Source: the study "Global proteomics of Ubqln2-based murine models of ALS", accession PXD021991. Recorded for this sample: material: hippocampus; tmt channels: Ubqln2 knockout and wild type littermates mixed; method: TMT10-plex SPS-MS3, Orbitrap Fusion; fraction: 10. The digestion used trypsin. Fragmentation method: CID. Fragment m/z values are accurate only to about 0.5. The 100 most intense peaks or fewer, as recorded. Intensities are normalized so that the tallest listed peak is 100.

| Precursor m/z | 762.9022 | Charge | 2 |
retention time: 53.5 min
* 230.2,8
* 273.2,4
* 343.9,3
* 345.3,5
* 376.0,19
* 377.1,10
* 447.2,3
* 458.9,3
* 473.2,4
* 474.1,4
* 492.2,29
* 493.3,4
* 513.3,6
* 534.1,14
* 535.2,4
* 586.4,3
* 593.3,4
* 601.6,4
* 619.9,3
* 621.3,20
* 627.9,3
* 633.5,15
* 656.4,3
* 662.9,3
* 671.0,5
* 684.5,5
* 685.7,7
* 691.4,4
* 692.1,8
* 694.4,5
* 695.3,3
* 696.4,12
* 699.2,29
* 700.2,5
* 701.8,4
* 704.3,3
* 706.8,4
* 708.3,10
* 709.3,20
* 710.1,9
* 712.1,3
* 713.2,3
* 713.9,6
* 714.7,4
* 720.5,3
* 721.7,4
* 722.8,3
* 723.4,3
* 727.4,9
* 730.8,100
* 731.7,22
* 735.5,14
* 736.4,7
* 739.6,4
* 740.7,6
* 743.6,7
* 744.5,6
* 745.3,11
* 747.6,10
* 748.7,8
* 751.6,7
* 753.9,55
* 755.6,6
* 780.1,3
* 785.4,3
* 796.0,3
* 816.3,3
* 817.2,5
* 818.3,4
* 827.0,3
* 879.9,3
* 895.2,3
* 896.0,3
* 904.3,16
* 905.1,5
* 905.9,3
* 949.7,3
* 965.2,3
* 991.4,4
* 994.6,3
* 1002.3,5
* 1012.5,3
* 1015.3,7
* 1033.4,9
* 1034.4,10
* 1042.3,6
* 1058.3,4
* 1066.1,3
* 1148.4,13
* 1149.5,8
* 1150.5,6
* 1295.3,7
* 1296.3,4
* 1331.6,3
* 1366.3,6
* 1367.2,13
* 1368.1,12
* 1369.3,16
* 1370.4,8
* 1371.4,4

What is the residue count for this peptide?
The peptide is 10 residues long.

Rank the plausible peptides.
{"(tmt)-FDESGPESAK(tmt)": "99%"}

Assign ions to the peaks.
377.1 -> b1 | 447.2 -> y2 | 474.1 -> b2-18 | 492.2 -> b2 | 493.3 -> b2 iso1 | 534.1 -> y3 | 535.2 -> y3 iso1 | 593.3 -> a3 | 621.3 -> b3 | 708.3 -> b4 | 753.9 -> p-18^2 | 904.3 -> y7 | 905.1 -> y7 iso1 | 991.4 -> b7 | 1033.4 -> y8 | 1148.4 -> y9 | 1149.5 -> b9 | 1150.5 -> b9 iso1

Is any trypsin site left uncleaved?
None.

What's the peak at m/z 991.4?
You are looking at b7 at m/z 991.4, which corresponds to the first 7 residues (FDESGPE), charge 1+.